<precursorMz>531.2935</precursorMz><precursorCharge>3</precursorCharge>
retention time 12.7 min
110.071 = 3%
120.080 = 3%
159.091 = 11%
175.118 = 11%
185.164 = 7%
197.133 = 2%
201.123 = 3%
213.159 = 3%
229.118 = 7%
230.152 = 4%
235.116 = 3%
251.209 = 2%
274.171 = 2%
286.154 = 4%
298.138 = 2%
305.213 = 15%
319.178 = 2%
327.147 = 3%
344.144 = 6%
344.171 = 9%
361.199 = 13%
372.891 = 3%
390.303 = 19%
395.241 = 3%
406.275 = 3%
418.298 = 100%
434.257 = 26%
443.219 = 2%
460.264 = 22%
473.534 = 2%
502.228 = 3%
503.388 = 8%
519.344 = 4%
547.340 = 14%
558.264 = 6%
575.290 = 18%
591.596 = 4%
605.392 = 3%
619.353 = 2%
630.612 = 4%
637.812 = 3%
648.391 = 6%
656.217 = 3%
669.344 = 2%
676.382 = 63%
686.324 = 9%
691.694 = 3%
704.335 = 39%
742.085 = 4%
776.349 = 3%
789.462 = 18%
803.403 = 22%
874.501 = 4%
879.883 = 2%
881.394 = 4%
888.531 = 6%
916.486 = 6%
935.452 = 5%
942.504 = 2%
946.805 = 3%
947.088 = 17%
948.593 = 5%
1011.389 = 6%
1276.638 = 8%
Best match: [TMTpro]-ELELVEDVWR - 0.99
Modifications: a TMTpro tag on the N-terminus
Chemical formula: C66[13C]7H115N15[15N]2O22
Theoretical neutral mass: 1590.8578 Da
Share of listed intensity explained: 58%
Bond coverage: 9 of 9
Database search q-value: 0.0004
From protein: RILP-like protein 1 (RILPL1, Q5EBL4)
Residues: 104-113
Taxon: Homo sapiens
Neutral mass: 1590.859 Da
Fragment annotation:
110.071 = 3% (unknown)
120.080 = 3% (unknown)
159.091 = 11% (W immonium)
175.118 = 11% (y1)
185.164 = 7% (int(LV-28))
197.133 = 2% (unknown)
201.123 = 3% (int(VE-28))
213.159 = 3% (int(LV))
229.118 = 7% (int(VE))
230.152 = 4% (unknown)
235.116 = 3% (unknown)
251.209 = 2% (unknown)
274.171 = 2% (unknown)
286.154 = 4% (int(VW))
298.138 = 2% (unknown)
305.213 = 15% (whole tag)
319.178 = 2% (unknown)
327.147 = 3% (unknown)
344.144 = 6% (int(VED))
344.171 = 9% (y2-17)
361.199 = 13% (y2)
372.891 = 3% (unknown)
390.303 = 19% (unknown)
395.241 = 3% (unknown)
406.275 = 3% (unknown)
418.298 = 100% (unknown)
434.257 = 26% (b1)
443.219 = 2% (unknown)
460.264 = 22% (y3)
473.534 = 2% (unknown)
502.228 = 3% (unknown)
503.388 = 8% (unknown)
519.344 = 4% (a2)
547.340 = 14% (b2)
558.264 = 6% (y4-17)
575.290 = 18% (y4)
591.596 = 4% (unknown)
605.392 = 3% (unknown)
619.353 = 2% (unknown)
630.612 = 4% (unknown)
637.812 = 3% (unknown)
648.391 = 6% (a3)
656.217 = 3% (unknown)
669.344 = 2% (unknown)
676.382 = 63% (b3)
686.324 = 9% (y5-18)
691.694 = 3% (unknown)
704.335 = 39% (y5)
742.085 = 4% (unknown)
776.349 = 3% (unknown)
789.462 = 18% (b4)
803.403 = 22% (y6)
874.501 = 4% (unknown)
879.883 = 2% (unknown)
881.394 = 4% (unknown)
888.531 = 6% (b5)
916.486 = 6% (y7)
935.452 = 5% (unknown)
942.504 = 2% (unknown)
946.805 = 3% (unknown)
947.088 = 17% (unknown)
948.593 = 5% (unknown)
1011.389 = 6% (unknown)
1276.638 = 8% (unknown)

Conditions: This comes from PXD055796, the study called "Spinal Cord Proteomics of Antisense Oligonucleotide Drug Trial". The sample under study is from Homo sapiens. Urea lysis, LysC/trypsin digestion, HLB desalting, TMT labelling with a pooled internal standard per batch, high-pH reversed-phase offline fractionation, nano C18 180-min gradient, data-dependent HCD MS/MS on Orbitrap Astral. Digestion was done with trypsin. Spectra were recorded on Orbitrap Astral using HCD fragmentation.